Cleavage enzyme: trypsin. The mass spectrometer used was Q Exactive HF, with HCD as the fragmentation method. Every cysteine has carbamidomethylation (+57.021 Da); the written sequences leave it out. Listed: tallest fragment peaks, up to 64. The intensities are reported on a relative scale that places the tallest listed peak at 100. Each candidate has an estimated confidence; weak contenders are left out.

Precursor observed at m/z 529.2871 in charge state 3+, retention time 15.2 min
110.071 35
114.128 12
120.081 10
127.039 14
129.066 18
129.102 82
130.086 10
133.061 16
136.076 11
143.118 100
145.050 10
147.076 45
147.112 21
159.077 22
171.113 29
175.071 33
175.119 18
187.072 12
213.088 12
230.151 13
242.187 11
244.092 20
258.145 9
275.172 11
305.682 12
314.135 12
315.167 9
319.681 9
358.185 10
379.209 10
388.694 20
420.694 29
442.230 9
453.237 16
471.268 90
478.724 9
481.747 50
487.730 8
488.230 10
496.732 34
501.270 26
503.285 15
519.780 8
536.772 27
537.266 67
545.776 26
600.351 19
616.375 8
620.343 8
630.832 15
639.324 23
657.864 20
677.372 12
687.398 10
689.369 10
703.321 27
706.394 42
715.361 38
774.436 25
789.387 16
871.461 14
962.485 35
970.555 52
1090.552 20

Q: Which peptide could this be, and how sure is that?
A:
1. SSPDTKPVSALEVQK - 99%

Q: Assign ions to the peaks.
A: 129.102 y1-H2O, 130.086 y1-NH3, 147.076 a2, 147.112 y1, 175.071 b2, 258.145 y2-NH3, 275.172 y2, 314.135 int PDT, 379.209 y7-NH3++, 442.230 int PDTK, 503.285 y4, 600.351 y11++, 616.375 y5, 657.864 y12++, 687.398 y6, 706.394 y13++, 774.436 y7, 970.555 y9

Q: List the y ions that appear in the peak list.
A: y1, y2, y4, y5, y6, y7, y9, y11, y12 and y13.